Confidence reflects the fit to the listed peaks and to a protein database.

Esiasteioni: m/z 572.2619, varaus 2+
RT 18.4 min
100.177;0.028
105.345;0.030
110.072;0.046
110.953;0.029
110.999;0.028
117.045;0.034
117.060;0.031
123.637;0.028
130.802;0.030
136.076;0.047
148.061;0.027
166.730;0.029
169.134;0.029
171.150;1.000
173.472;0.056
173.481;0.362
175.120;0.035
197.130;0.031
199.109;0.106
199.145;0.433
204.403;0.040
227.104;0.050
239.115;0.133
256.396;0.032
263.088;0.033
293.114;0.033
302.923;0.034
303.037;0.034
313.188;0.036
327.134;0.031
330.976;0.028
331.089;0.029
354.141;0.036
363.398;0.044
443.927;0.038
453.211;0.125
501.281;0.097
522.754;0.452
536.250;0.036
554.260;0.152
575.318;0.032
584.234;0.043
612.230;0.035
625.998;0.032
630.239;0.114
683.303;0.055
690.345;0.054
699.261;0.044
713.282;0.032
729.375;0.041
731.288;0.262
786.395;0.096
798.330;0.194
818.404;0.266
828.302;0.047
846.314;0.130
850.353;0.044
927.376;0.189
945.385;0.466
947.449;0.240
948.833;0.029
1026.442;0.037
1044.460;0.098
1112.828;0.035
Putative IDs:
1. VVVDTHTEDE | high, 99%
Mods: none
Molecular formula: C47H74N12O21
Theoretical neutral mass: 1142.5091 Da
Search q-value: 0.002
From protein: D-lactate dehydrogenase (cytochrome) (DVU_0253, Q72FG1)
Residues: 45-54
Taxon: Nitratidesulfovibrio vulgaris
Measured neutral mass: 1142.509 Da
Cleavage: one end was not made by the enzyme
Marked peaks: a2 (171.150), y8 (945.385), b2 (199.145), y6 (731.288), y8-H2O (927.376), internal TH (239.115), y7 (846.314), internal VDTH (453.211), y5 (630.239), y9 (1044.460), y7-H2O (828.302), imm(H) (110.072), y9-H2O (1026.442), internal DTH (354.141), y5-H2O (612.230), y2 (263.088), y6-H2O (713.282), y1 (148.061)

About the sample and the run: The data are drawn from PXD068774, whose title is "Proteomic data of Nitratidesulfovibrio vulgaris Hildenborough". The sample originates from Nitratidesulfovibrio vulgaris str. Hildenborough. Conditions of this sample: strain: Hildenborough DSM 644; material: whole cell pellet; treatment: no sulfamethoxazole; dose: 0 µM; medium: hydrogen, acetate, sulfate; time: day 31, late stationary phase; extract: tryptic digest of crude extract. Cleavage enzyme: trypsin. Mass spectrometer Orbitrap Fusion, fragmentation HCD.